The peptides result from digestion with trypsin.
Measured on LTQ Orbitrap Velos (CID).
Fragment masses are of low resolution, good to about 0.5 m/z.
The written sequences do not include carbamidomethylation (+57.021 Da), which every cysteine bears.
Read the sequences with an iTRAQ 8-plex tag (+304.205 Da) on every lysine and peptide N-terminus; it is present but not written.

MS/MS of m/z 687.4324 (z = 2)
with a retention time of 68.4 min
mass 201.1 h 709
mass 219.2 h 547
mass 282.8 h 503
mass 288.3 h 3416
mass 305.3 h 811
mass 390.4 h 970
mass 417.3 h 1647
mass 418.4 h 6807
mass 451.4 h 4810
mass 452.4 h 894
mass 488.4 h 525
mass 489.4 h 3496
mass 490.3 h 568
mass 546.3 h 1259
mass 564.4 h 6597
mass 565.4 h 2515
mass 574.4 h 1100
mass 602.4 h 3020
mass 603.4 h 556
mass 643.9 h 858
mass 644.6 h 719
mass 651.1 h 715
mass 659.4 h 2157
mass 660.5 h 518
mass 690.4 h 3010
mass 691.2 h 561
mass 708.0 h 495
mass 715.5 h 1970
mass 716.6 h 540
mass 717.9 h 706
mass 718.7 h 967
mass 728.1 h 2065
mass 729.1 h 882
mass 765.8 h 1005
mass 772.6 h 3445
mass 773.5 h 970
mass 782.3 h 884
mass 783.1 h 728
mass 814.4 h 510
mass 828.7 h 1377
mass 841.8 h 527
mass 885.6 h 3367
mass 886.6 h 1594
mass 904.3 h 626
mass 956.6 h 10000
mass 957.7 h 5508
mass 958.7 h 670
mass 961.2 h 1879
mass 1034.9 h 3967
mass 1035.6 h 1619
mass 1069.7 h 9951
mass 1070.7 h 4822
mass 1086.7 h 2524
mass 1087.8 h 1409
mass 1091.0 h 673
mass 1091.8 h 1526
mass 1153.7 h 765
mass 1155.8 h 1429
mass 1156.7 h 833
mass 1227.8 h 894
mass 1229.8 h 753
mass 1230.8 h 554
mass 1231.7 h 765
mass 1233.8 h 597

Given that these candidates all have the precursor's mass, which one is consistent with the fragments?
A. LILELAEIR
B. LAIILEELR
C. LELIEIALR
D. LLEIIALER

Choose B, LAIILEELR. Compare the matched b and y ions: 10 for A, 13 for B, 6 for C and 9 for D.

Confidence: near certain, 99%
What each peak is:
288.3  y2
390.4  a1
417.3  y3
418.4  b1
489.4  b2
490.3  b2+i
546.3  y4
574.4  a3
602.4  b3
603.4  b3+i
659.4  y5
660.5  y5+i
715.5  b4
716.6  b4+i
772.6  y6
773.5  y6+i
828.7  b5
885.6  y7
886.6  y7+i
956.6  y8
1086.7  b7
1087.8  b7+i